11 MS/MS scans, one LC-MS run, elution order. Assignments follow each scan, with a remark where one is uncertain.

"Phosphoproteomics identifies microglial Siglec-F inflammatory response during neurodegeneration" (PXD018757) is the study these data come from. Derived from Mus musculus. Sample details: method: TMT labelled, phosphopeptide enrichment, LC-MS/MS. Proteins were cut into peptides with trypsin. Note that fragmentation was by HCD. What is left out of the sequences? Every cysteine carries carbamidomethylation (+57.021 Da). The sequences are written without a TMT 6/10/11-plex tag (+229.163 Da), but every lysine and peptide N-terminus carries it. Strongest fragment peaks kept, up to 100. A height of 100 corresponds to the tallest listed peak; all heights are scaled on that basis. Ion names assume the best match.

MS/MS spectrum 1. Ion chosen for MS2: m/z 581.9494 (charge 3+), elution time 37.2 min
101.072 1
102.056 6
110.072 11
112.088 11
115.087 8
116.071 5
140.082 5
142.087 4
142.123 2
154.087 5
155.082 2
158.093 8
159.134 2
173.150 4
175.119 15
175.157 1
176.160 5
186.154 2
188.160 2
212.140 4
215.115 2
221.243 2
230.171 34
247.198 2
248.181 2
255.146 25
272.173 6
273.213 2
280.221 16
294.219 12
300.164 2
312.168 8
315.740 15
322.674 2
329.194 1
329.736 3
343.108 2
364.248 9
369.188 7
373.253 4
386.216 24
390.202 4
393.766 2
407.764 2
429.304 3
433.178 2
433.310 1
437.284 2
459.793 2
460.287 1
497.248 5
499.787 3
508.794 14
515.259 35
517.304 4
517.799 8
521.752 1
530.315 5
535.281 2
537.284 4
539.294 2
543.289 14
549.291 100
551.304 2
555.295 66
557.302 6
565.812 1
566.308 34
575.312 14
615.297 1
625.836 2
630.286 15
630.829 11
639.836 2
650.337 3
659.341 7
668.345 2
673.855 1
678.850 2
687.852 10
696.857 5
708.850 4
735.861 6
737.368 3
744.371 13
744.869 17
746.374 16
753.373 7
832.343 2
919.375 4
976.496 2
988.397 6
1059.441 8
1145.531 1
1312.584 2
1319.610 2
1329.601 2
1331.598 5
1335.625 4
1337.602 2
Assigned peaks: 175.119: y1, 272.173: y2, 329.194: y3, 386.216: y4, 515.259: y5, 630.286: y6, 832.343: y8, 919.375: y9, 294.219: b1++, 329.736: b2++, 615.297: b7++, 158.093: y1-NH3, 255.146: y2-NH3, 312.168: y3-NH3, 369.188: y4-NH3, 497.248: y5-H2O, 988.397: y10-H3PO4, 1059.441: y11-H3PO4, 364.248: b3-H3PO4++, 407.764: b4-H3PO4++, 508.794: b6-H3PO4++, 566.308: b7-H3PO4++, 630.829: b8-H3PO4++, 659.341: b9-H3PO4++, 687.852: b10-H3PO4++, 549.291: prec-H3PO4+++, 155.082: int(GP), 102.056: imm. E, 112.088: imm. R-NH3, 230.171: whole tag
Interpretation: KAS(+79.97)SSDDEGGPR
Posterior probability: 0.95
Next best: KASS(+79.97)SDDEGGPR (0.05)
Localization is not certain.
Modifications: phosphorylation on S3; Error: +1.2 ppm; Intensity explained: 54%; Source protein: A-kinase anchor protein 12 (Akap12, Q9WTQ5); Precursor neutral mass: 1742.826 Da; Order not shown by the fragments: S5-D6

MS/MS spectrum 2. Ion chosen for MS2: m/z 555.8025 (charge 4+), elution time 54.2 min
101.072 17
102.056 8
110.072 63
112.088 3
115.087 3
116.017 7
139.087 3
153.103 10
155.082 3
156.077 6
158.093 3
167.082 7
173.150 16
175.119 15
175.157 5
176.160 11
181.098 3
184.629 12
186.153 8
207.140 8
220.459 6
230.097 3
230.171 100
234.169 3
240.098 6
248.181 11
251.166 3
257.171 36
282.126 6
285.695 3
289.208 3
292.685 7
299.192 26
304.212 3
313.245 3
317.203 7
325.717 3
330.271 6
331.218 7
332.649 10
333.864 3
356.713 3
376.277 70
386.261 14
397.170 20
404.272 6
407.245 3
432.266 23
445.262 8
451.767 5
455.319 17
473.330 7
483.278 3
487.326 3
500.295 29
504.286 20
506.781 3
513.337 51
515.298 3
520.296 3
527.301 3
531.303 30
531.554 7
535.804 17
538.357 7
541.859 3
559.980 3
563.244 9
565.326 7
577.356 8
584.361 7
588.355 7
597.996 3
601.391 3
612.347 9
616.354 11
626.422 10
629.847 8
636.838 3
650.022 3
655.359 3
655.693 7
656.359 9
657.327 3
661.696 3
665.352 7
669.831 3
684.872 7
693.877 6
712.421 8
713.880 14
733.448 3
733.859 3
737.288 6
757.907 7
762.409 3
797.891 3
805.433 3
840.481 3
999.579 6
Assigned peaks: 376.277: y1, 513.337: y2, 257.171: y2++, 626.422: y3, 733.448: y8++, 397.170: b1, 669.831: b7++, 733.859: b8++, 797.891: b9++, 657.327: b4-H3PO4, 737.288: b4-H2O, 684.872: b8-H3PO4++, 531.303: prec-H3PO4++++, 584.361: int(PKE), 712.421: int(PKEQ), 840.481: int(PKEQQ), 101.072: imm. Q, 102.056: imm. E, 110.072: imm. H, 230.171: whole tag, 531.554: prec-H3PO4++++ 13C
Interpretation: S(+79.97)PCTPKEQQLHK
Posterior probability: 0.95
Next best: SPCT(+79.97)PKEQQLHK (0.05)
Localization is not certain.
Modifications: phosphorylation on S1; Error: +3.0 ppm; Intensity explained: 45%; Source protein: Microtubule-associated protein 1A (Map1a, Q9QYR6); Precursor neutral mass: 2219.181 Da; Order not shown by the fragments: P2-T4, P5-E7

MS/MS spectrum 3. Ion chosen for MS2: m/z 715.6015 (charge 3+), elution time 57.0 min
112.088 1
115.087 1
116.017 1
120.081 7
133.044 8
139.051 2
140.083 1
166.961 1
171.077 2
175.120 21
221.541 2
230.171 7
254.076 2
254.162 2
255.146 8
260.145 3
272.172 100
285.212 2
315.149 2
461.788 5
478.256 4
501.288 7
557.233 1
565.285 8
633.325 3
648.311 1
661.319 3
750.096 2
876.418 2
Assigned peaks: 175.120: y1, 272.172: y2, 648.311: y5, 478.256: b2, 565.285: b3, 254.162: y2-H2O, 255.146: y2-NH3, 501.288: b3-CH4SO, 661.319: b4-CH4SO, 112.088: imm. R-NH3, 120.081: imm. F, 133.044: imm. C(cam), 230.171: whole tag
Interpretation: M(+15.99)TSCTNDS(+79.97)CDFNDPR
Posterior probability: 0.60
Next best: M(+15.99)TSCT(+79.97)NDSCDFNDPR (0.25); none of these (0.15)
Localization is not certain.
Source protein: Phospholipid-transporting ATPase IB (Atp8a2, P98200); Precursor neutral mass: 2143.783 Da

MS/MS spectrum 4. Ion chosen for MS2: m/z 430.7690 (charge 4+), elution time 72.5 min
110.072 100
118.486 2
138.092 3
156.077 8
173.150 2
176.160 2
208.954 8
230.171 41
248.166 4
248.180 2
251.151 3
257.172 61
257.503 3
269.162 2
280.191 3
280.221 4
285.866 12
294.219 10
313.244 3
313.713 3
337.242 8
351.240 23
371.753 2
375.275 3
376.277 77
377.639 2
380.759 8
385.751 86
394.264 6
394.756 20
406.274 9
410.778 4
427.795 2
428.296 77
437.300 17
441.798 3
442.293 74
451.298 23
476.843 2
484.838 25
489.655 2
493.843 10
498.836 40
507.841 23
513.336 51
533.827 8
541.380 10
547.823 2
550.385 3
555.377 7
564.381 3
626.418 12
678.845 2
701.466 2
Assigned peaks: 376.277: y1, 513.336: y2, 257.172: y2++, 626.418: y3, 313.713: y3++, 294.219: b1++, 701.466: b2, 351.240: b2++, 547.823: b5++, 385.751: b3-H3PO4++, 442.293: b4-H3PO4++, 498.836: b5-H3PO4++, 555.377: b6-H3PO4++, 406.274: prec-H3PO4++++, 251.151: int(LH), 110.072: imm. H, 230.171: whole tag
Interpretation: KNS(+79.97)ILLHK
Posterior probability: 0.99
Next best: none in contention
Modifications: phosphorylation on S3; Error: +3.0 ppm; Intensity explained: 65%; Precursor neutral mass: 1719.047 Da; Order not shown by the fragments: S3-L5

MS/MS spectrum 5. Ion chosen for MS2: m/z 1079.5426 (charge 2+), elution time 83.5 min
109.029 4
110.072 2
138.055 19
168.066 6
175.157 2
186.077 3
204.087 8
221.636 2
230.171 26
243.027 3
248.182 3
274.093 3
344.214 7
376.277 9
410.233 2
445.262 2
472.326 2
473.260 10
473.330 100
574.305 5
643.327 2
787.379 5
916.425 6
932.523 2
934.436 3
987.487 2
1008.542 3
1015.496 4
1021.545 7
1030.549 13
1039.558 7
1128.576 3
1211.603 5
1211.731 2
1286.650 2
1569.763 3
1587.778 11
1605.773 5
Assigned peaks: 376.277: y1, 473.330: y2, 932.523: y7, 344.214: b1, 473.260: b2, 574.305: b3, 643.327: b4-H3PO4, 787.379: b6-H3PO4, 916.425: b7-H3PO4, 1015.496: b8-H3PO4, 1128.576: b9-H3PO4, 1286.650: b11-H3PO4, 1587.778: b14-H3PO4, 445.262: a2, 1030.549: prec-H3PO4++, 230.171: whole tag
Interpretation: NETS(+79.97)GSEVLTGVSDPK
Posterior probability: 0.55
Next best: NETSGS(+79.97)EVLTGVSDPK (0.40)
Localization is not certain.
Source protein: Gamma-aminobutyric acid receptor subunit beta-1 (Gabrb1, P50571); Precursor neutral mass: 2157.071 Da

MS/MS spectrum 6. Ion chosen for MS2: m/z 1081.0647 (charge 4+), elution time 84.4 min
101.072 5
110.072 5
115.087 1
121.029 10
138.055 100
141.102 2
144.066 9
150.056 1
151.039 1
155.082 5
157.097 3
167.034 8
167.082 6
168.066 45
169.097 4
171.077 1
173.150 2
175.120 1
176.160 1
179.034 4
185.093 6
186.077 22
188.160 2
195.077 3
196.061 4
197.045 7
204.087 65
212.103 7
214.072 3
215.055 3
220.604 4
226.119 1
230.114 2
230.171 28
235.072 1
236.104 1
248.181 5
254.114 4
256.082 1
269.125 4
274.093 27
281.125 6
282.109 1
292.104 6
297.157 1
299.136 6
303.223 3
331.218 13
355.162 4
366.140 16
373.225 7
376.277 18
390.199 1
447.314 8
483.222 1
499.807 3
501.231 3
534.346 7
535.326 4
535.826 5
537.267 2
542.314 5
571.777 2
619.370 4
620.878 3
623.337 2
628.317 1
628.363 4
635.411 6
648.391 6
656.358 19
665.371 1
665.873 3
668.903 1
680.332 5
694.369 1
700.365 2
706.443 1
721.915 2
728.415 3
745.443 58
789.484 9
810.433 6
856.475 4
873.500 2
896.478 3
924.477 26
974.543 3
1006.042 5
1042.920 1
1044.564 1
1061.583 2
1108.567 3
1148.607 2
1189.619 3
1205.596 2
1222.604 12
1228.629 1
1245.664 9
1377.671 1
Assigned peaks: 376.277: y1, 447.314: y2, 534.346: y3, 648.391: y4, 745.443: y5, 373.225: y5++, 873.500: y6, 974.543: y7, 1061.583: y8, 1148.607: y9, 1245.664: y10, 623.337: y10++, 331.218: b1, 542.314: b3, 656.358: b4, 810.433: b6, 924.477: b7, 1108.567: b9, 1222.604: b10, 728.415: y5-NH3, 856.475: y6-NH3, 1044.564: y8-NH3, 1006.042: b16-H3PO4++, 303.223: a1, 628.363: a4, 896.478: a7, 269.125: int(NPG), 281.125: int(NPS-H2O), 299.136: int(NPS), 501.231: int(PSSTQ), 706.443: int(PGPPK), 101.072: imm. Q, 230.171: whole tag
Interpretation: TPNNPGNPSNPGPPKT(+79.97)PENSLIVTNPSSTQPNSAK
Posterior probability: 0.85
Next best: TPNNPGNPSNPGPPKTPENSLIVT(+79.97)NPSSTQPNSAK (0.10); TPNNPGNPSNPGPPKTPENS(+79.97)LIVTNPSSTQPNSAK (0.05)
Localization is not certain.
Modifications: phosphorylation on T16; Error: +7.0 ppm; Intensity explained: 37%; Source protein: Voltage-dependent P/Q-type calcium channel subunit alpha-1A (Cacna1a, P97445); Precursor neutral mass: 4320.230 Da; Order not shown by the fragments: P2-N3, P5-G6, P8-S9, P11-N25

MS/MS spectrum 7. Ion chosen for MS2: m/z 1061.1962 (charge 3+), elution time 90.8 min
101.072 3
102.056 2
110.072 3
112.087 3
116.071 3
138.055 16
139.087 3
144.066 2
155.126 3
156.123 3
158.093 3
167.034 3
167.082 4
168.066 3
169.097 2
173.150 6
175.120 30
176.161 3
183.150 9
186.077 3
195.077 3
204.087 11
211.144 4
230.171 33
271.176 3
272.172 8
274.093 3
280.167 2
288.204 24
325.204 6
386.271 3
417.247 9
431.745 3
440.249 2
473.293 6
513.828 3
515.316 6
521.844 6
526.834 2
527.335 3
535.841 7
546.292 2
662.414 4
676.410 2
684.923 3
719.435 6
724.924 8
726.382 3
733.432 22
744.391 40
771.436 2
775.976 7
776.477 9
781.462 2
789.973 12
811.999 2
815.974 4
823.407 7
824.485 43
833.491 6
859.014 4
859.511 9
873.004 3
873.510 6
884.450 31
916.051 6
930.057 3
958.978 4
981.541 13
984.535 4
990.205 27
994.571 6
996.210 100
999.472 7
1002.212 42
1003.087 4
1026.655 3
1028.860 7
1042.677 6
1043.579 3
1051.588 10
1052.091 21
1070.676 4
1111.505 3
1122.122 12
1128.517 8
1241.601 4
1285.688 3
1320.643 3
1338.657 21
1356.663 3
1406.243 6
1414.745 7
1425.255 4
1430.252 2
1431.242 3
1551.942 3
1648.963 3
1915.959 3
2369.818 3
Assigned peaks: 175.120: y1, 288.204: y2, 417.247: y3, 546.292: y4, 744.391: y6, 515.316: b2, 1070.676: b5, 535.841: b5++, 676.410: b8++, 733.432: b9++, 789.973: b10++, 158.093: y1-NH3, 271.176: y2-NH3, 726.382: y6-H2O, 884.450: y8-H3PO4, 999.472: y9-H3PO4, 1128.517: y10-H3PO4, 1241.601: y11-H3PO4, 1338.657: y12-H3PO4, 526.834: b5-H2O++, 724.924: b9-NH3++, 781.462: b10-NH3++, 824.485: b11-H3PO4++, 873.004: b12-H3PO4++, 1051.588: b15-H3PO4++, 1042.677: a5, 102.056: imm. E, 112.087: imm. R-NH3, 230.171: whole tag, 527.335: b5-H2O++ 13C, 873.510: b12-H3PO4++ 13C, 1052.091: b15-H3PO4++ 13C
Interpretation: ERPKTPPSNLS(+79.97)PIEDAS(+79.97)PTEELR
Posterior probability: 0.99
Next best: none in contention
Modifications: phosphorylation on S11 and phosphorylation on S17; Error: +4.9 ppm; Intensity explained: 45%; Source protein: Protein piccolo (Pclo, Q9QYX7); Precursor neutral mass: 3180.567 Da; Order not shown by the fragments: E1-R2, P3-T5, P6-S8, S11-S17, P18-T19

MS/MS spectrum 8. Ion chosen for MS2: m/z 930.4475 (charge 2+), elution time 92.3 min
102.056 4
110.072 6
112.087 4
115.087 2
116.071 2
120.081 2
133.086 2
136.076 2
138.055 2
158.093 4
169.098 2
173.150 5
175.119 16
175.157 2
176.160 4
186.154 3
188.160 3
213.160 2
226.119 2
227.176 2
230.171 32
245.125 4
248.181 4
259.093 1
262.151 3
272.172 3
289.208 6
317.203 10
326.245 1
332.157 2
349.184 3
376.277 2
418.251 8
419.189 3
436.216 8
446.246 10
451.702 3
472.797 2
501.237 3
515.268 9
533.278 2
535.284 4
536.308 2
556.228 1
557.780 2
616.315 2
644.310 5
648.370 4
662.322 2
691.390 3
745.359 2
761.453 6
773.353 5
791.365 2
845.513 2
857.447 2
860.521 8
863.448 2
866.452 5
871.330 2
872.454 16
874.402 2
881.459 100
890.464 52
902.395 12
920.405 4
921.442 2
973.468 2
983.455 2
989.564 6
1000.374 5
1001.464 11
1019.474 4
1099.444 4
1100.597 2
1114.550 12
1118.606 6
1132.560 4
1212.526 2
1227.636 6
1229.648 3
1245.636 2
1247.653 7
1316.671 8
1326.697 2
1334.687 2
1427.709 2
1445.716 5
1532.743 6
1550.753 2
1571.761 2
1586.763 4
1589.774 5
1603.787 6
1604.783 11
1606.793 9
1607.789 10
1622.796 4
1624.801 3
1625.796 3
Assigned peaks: 175.119: y1, 262.151: y2, 349.184: y3, 436.216: y4, 535.284: y5, 648.370: y6, 761.453: y7, 860.521: y8, 989.564: y9, 1118.606: y10, 1247.653: y11, 317.203: b1, 446.246: b2, 871.330: b5, 1000.374: b6, 1099.444: b7, 1212.526: b8, 158.093: y1-NH3, 245.125: y2-NH3, 332.157: y3-NH3, 419.189: y4-NH3, 1100.597: y10-H2O, 1229.648: y11-H2O, 1316.671: y12-H3PO4, 1445.716: y13-H3PO4, 515.268: b3-H3PO4, 644.310: b4-H3PO4, 773.353: b5-H3PO4, 902.395: b6-H3PO4, 1001.464: b7-H3PO4, 1114.550: b8-H3PO4, 1227.636: b9-H3PO4, 1326.697: b10-H3PO4, 289.208: a1, 418.251: a2, 881.459: prec-H3PO4++, 921.442: prec-H2O++, 213.160: int(VL), 227.176: int(LL), 259.093: int(EE), 326.245: int(VLL), 102.056: imm. E, 112.087: imm. R-NH3, 230.171: whole tag
Interpretation: SES(+79.97)EEEVLLVSSSR
Posterior probability: 0.99
Next best: none in contention
Modifications: phosphorylation on S3; Error: +2.2 ppm; Intensity explained: 60%; Source protein: Diphosphoinositol polyphosphate phosphohydrolase 1 (Nudt3, Q9JI46); Precursor neutral mass: 1858.880 Da; Order not shown by the fragments: none

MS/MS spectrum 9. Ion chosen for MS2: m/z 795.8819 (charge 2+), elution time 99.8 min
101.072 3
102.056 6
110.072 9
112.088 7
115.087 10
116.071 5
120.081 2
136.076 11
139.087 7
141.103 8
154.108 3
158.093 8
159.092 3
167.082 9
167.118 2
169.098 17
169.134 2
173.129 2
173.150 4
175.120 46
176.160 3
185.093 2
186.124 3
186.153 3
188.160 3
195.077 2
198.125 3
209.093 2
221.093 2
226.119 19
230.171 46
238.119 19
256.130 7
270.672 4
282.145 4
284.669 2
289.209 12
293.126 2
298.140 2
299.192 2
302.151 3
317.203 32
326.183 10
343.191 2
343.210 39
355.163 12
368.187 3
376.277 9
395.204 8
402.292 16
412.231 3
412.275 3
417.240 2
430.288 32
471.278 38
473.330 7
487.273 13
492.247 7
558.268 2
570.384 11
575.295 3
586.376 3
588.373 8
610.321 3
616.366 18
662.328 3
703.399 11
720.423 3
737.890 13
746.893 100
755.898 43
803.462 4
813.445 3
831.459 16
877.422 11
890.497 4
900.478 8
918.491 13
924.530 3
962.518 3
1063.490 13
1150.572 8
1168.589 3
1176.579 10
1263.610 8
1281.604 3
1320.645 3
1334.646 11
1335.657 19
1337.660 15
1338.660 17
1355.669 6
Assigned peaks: 175.120: y1, 343.210: y3, 317.203: b1, 430.288: b2, 616.366: b3, 703.399: b4, 831.459: b5, 918.491: b6, 158.093: y1-NH3, 326.183: y3-NH3, 412.231: y4-H3PO4, 575.295: y5-H3PO4, 662.328: y6-H3PO4, 877.422: y8-H3PO4, 1063.490: y9-H3PO4, 1176.579: y10-H3PO4, 412.275: b2-H2O, 813.445: b5-H2O, 900.478: b6-H2O, 1150.572: b8-H3PO4, 289.209: a1, 402.292: a2, 588.373: a3, 803.462: a5, 890.497: a6, 746.893: prec-H3PO4++, 141.103: int(PA-CO), 169.098: int(PA), 101.072: imm. Q, 112.088: imm. R-NH3, 136.076: imm. Y, 159.092: imm. W, 230.171: whole tag
Interpretation: SLWSQSYS(+79.97)PAR
Posterior probability: 0.99
Next best: none in contention
Modifications: phosphorylation on S8; Error: +3.2 ppm; Intensity explained: 56%; Source protein: OTU domain-containing protein 7A (Otud7a, Q8R554); Precursor neutral mass: 1589.749 Da; Order not shown by the fragments: Y7-S8, P9-A10

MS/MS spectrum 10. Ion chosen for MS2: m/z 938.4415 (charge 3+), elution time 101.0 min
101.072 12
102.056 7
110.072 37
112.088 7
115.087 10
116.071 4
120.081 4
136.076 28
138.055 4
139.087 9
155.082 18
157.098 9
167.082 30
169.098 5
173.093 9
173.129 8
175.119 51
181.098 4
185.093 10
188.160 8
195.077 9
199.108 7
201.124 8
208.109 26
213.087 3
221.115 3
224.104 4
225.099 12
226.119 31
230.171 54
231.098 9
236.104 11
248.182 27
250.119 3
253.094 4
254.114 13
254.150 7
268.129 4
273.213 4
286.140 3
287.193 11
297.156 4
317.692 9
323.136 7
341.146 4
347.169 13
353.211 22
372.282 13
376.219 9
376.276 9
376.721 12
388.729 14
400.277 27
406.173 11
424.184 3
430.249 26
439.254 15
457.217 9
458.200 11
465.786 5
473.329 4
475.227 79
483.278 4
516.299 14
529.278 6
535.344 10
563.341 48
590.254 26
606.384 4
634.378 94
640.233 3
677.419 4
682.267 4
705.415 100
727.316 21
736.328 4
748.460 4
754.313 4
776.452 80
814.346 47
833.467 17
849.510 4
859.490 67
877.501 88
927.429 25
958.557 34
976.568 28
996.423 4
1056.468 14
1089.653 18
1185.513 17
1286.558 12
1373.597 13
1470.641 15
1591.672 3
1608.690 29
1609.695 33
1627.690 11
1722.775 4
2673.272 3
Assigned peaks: 175.119: y1, 347.169: y3, 475.227: y4, 590.254: y5, 727.316: y6, 814.346: y7, 927.429: y8, 1056.468: y9, 1185.513: y10, 1286.558: y11, 1373.597: y12, 1470.641: y13, 287.193: b1, 400.277: b2, 563.341: b3, 634.378: b4, 705.415: b5, 776.452: b6, 877.501: b7, 976.568: b8, 1089.653: b9, 457.217: y4-H2O, 458.200: y4-NH3, 859.490: b7-H2O, 958.557: b8-H2O, 372.282: a2, 535.344: a3, 606.384: a4, 677.419: a5, 748.460: a6, 849.510: a7, 155.082: int(AT-H2O), 157.098: int(PS-CO), 167.082: int(PS-H2O), 173.093: int(AT), 173.129: int(TV-CO), 185.093: int(PS), 201.124: int(TV), 213.087: int(TE-H2O), 225.099: int(SH), 231.098: int(TE), 253.094: int(HD), 268.129: int(PST-H2O), 286.140: int(PST), 101.072: imm. Q, 102.056: imm. E, 110.072: imm. H, 112.088: imm. R-NH3, 136.076: imm. Y, 230.171: whole tag
Interpretation: GLYAAATVISS(+79.97)PSTEELSHDQGDR
Posterior probability: 0.70
Next best: GLYAAATVIS(+79.97)SPSTEELSHDQGDR (0.20)
Localization is not certain.
Source protein: Rap guanine nucleotide exchange factor 2 (Rapgef2, Q8CHG7); Precursor neutral mass: 2812.303 Da

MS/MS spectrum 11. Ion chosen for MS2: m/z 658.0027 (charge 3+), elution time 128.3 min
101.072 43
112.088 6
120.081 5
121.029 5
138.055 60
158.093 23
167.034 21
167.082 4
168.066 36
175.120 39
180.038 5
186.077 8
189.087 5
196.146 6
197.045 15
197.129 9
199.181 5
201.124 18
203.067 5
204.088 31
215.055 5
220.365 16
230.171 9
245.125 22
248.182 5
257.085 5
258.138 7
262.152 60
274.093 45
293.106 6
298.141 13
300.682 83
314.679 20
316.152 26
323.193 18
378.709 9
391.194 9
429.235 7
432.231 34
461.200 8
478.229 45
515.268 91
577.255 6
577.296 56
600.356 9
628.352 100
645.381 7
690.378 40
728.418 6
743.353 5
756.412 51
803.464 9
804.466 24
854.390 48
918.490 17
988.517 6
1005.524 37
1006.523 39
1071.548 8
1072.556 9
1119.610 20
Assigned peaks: 175.120: y1, 262.152: y2, 391.194: y3, 478.229: y4, 577.296: y5, 690.378: y6, 803.464: y7, 918.490: y8, 1005.524: y9, 432.231: b2, 854.390: b5, 158.093: y1-NH3, 245.125: y2-NH3, 461.200: y4-NH3, 515.268: b3-H3PO4, 628.352: b4-H3PO4, 756.412: b5-H3PO4, 1071.548: b8-H3PO4, 201.124: int(IS), 203.067: int(SD), 298.141: int(ISD-H2O), 316.152: int(ISD), 429.235: int(ISDL), 101.072: imm. Q, 112.088: imm. R-NH3, 230.171: whole tag, 1006.523: y9 13C, 1072.556: b8-H3PO4 13C
Interpretation: SDT(+79.97)LQISDLLVSESR
Posterior probability: 0.98
Next best: none in contention
Modifications: phosphorylation on T3; Error: +5.0 ppm; Intensity explained: 63%; Source protein: Microtubule-associated protein 2 (Map2, P20357); Precursor neutral mass: 1970.986 Da; Order not shown by the fragments: S1-D2, T3-Q5